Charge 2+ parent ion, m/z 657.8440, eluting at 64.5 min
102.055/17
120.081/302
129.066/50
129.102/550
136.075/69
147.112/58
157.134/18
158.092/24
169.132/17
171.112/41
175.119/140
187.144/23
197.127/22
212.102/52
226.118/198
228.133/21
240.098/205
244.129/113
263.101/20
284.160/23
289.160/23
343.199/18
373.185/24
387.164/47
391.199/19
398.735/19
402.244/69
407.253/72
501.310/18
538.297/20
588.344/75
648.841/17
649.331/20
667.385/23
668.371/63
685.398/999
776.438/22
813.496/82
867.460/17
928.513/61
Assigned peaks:
| m/z | ion |
|---|---|
| 175.119 | y1 +R |
| 289.160 | y2 +N |
| 402.244 | y3 +L |
| 501.310 | y4 +V |
| 588.344 | y5 +S |
| 685.398 | y6 +P |
| 343.199 | y6^2 |
| 813.496 | y7 +K |
| 407.253 | y7^2 |
| 928.513 | y8 +D |
| 538.297 | y9^2 +F |
| 240.098 | b2 +[Gln->pyro-Glu]-QQ |
| 387.164 | b3 +F |
| 158.092 | y1-NH3 |
| 667.385 | y6-H2O |
| 668.371 | y6-NH3 |
| 398.735 | y7-NH3^2 |
| 212.102 | a2 |
| 648.841 | p-H2O^2 |
| 649.331 | p-NH3^2 |
| 228.133 | internal LN |
| 244.129 | internal DK |
| 263.101 | internal FD |
| 284.160 | internal PSV |
| 391.199 | internal FDK |
| 120.081 | imm F |
Plausible peptides:
1) [Gln->pyro-Glu]-QQFDKPSVLNR [99%]
Theoretical neutral mass: 1313.6728 Da
Bonds covered: 9 of 10
Neutral mass: 1313.673 Da

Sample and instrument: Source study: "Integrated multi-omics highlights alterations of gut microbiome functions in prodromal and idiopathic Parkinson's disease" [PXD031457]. The sample: organism: human gut metagenome; material: feces; clinical group: idiopathic REM sleep behaviour disorder. The digestion used trypsin. Mass spectrometer: Q Exactive HF.